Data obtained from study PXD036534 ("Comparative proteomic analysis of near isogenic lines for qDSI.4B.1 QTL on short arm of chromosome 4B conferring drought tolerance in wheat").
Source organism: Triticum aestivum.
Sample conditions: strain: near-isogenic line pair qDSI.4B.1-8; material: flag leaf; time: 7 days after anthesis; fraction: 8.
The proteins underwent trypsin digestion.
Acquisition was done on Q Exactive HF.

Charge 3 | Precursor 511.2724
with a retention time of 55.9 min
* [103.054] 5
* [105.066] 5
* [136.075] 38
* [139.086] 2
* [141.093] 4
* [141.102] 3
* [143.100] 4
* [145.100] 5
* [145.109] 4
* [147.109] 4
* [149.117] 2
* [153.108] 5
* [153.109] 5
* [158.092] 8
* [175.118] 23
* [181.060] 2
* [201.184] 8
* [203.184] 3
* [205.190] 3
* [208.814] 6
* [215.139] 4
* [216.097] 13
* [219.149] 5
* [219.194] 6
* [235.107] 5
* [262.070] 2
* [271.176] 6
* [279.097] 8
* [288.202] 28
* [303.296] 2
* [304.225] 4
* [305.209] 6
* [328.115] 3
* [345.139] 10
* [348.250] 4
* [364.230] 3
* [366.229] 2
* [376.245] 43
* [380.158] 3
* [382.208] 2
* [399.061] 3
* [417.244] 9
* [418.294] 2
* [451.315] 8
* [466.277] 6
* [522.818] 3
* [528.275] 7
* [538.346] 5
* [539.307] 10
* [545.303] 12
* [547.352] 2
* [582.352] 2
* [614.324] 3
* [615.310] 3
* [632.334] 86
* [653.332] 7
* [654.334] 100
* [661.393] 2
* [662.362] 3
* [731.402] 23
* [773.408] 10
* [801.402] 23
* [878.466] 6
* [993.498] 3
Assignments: 175.118 [y1+ +R] | 288.202 [y2+ +I] | 417.244 [y3+ +E] | 545.303 [y4+ +Q] | 632.334 [y5+ +S] | 731.402 [y6+ +V] | 878.466 [y7+ +F] | 993.498 [y8+ +D] | 376.245 [b1+ +(itraq8)-A] | 539.307 [b2+ +Y] | 654.334 [b3+ +D] | 801.402 [b4+ +F] | 158.092 [y1-NH3+] | 271.176 [y2-NH3+] | 528.275 [y4-NH3+] | 614.324 [y5-H2O+] | 615.310 [y5-NH3+] | 348.250 [a1+] | 773.408 [a4+] | 216.097 [internal SQ] | 279.097 [internal YD] | 345.139 [internal SQE] | 136.075 [imm. Y] | 305.209 [whole tag]
Leading candidate: (itraq8)-AYDFVSQEIR [0.99]
Formula: C62[13C]7H106N17[15N]O21
Error: -2.0 ppm
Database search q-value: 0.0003
Neutral mass: 1530.795 Da
Order taken from the database: none